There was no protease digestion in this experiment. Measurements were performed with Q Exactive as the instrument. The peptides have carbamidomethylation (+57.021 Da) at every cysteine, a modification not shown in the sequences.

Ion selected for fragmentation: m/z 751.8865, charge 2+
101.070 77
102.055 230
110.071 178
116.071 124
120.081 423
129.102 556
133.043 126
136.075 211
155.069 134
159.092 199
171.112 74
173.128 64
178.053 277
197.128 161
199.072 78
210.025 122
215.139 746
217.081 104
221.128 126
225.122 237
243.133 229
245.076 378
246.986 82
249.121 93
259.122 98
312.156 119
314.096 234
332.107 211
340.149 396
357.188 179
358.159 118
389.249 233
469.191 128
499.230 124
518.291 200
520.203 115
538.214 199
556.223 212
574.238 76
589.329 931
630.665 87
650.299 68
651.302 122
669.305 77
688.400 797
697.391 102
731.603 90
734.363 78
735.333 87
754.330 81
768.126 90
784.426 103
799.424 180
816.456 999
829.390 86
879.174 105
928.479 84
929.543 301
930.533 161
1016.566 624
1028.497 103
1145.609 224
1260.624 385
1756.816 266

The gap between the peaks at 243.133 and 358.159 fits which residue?
The residue mass of aspartate (D) is 115.027, which matches the gap of 115.026.

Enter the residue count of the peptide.
Length: 13 residues.

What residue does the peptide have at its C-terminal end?
Threonine, written T.

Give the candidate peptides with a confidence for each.
ELDESLQVAERLT, confident

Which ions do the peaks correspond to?
389.249: y3
518.291: y4
589.329: y5
688.400: y6
816.456: y7
929.543: y8
1016.566: y9
1145.609: y10
1260.624: y11
243.133: b2
358.159: b3
574.238: b5
799.424: y7-NH3
225.122: b2-H2O
340.149: b3-H2O
469.191: b4-H2O
556.223: b5-H2O
669.305: b6-H2O
102.055: a1
215.139: a2
171.112: VA internal
199.072: ES-H2O internal
217.081: ES internal
245.076: DE internal
314.096: DES-H2O internal
332.107: DES internal
357.188: AER internal
101.070: imm Q

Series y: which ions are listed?
y3, y4, y5, y6, y7, y8, y9, y10 and y11.

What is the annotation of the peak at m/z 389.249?
mz=389.249; ion=y3; description=the last 3 residues (RLT), charge 1+